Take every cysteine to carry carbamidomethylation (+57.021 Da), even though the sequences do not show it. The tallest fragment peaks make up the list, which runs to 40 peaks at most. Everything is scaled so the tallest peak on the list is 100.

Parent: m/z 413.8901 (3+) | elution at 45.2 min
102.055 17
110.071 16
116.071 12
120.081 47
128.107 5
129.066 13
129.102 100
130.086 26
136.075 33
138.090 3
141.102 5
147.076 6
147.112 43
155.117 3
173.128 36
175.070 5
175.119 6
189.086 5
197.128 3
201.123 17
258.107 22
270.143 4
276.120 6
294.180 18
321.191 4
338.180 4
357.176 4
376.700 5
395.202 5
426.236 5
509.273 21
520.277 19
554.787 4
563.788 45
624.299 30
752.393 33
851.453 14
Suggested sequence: LSSTVKDTNFK (prob. 99%)
Modifications: none; Molecular formula: C54H90N14O19; Share of listed intensity explained: 79%; Bonds covered: 8 of 10; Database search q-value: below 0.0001; Neutral mass: 1238.648 Da
Ion assignments: imm F at 120.081 | y1-H2O at 129.102 | y1-NH3 at 130.086 | internal-SS-CO at 147.076 | y1 at 147.112 | a2 at 173.128 | internal-SS at 175.070 | internal-ST at 189.086 | b2 at 201.123 | internal-SST-H2O at 258.107 | b3-H2O at 270.143 | internal-SST at 276.120 | y2 at 294.180 | y6^2 at 376.700 | y7^2 at 426.236 | y4 at 509.273 | y9^2 at 520.277 | y10-H2O^2 at 554.787 | y10^2 at 563.788 | y5 at 624.299 | y6 at 752.393 | y7 at 851.453

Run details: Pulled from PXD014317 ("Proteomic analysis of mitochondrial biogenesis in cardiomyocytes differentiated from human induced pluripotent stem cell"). Species listed for the study: Homo sapiens and Mus musculus. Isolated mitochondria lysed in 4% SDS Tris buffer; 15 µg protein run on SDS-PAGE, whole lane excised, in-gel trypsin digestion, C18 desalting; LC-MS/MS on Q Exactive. Sample details: material: iPSC-derived cardiomyocytes; time: day 105 of differentiation; extract: mitochondria-enriched protein extract. The proteins had been digested by trypsin. The mass spectrometer was Q Exactive.